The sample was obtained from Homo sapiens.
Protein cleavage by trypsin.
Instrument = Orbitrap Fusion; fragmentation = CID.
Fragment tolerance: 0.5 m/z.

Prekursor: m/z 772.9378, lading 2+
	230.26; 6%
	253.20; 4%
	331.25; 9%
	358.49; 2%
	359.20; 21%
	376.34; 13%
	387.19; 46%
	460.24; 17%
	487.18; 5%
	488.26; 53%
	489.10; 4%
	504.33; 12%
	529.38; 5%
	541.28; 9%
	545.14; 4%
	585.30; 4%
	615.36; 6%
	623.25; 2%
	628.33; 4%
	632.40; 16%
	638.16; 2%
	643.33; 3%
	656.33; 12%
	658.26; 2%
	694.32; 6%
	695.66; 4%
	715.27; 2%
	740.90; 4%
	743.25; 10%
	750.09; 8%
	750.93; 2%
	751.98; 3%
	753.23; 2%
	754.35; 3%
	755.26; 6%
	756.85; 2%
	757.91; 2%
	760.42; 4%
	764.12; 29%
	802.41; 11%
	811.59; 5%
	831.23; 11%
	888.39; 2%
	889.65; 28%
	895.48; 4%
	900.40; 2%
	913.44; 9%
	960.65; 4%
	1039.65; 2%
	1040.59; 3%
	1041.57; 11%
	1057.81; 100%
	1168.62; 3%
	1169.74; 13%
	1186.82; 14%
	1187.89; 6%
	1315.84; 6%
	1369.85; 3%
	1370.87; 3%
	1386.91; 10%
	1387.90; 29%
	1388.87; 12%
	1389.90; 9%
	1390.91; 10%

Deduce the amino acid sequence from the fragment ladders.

At charge 2+, a precursor m/z of 772.9378 gives a neutral mass of 1543.861 Da.

The y ions, taken from the C-terminus, build up from water plus a proton (19.018):
y1 376.34: +357.32 = K(+229.16)
y2 504.33: +127.99 = Q
y3 632.40: +128.07 = Q
y 802.41: +170.01 = a gap, perhaps A + V, or G + L/I
y 889.65: +87.24 = S
y 960.65: +71.00 = A
y 1057.81: +97.16 = P
y 1186.82: +129.01 = E
Spacing between the final y ion and MH+: 358.05 = E with the terminal +229.16

In the b series, reading runs from the N-terminus and begins at a proton (1.007):
b1 359.20: +358.19 = E with the terminal +229.16
b2 488.26: +129.06 = E
b3 585.30: +97.04 = P
b4 656.33: +71.03 = A
b5 743.25: +86.92 = S
b 913.44: +170.19 = a gap, perhaps A + V, or G + L/I
b 1041.57: +128.13 = Q
Remainder from the last b ion to MH+ minus water: 485.29 = a gap, perhaps K(+229.16) + Q

That gives [TMT6plex]-EEPAS[170.19]QQK[TMT6plex]; these steps do not settle the rest.

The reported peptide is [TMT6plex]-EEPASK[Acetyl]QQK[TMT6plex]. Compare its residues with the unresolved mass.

170.19: K[Acetyl], 170.106 by calculation
Peptide mass: 1543.861 Da (calculated).

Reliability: 99%
Peak assignments:
y1 +K[TMT6plex]: 376.34
y2 +Q: 504.33
y3 +Q: 632.40
y4 +K[Acetyl]: 802.41
y5 +S: 889.65
y6 +A: 960.65
y7 +P: 1057.81
y7++: 529.38
y8 +E: 1186.82
b1 +[TMT6plex]-E: 359.20
b2 +E: 488.26
b3 +P: 585.30
b4 +A: 656.33
b5 +S: 743.25
b6 +K[Acetyl]: 913.44
b7 +Q: 1041.57
y2-NH3: 487.18
y3-NH3: 615.36
y7-H2O: 1039.65
y7-NH3: 1040.59
y8-H2O: 1168.62
b6-H2O: 895.48
a1: 331.25
a2: 460.24
a4: 628.33
b8 or y8-NH3: 1169.74
precursor-H2O++: 764.12
b2 13C: 489.10
y8 13C: 1187.89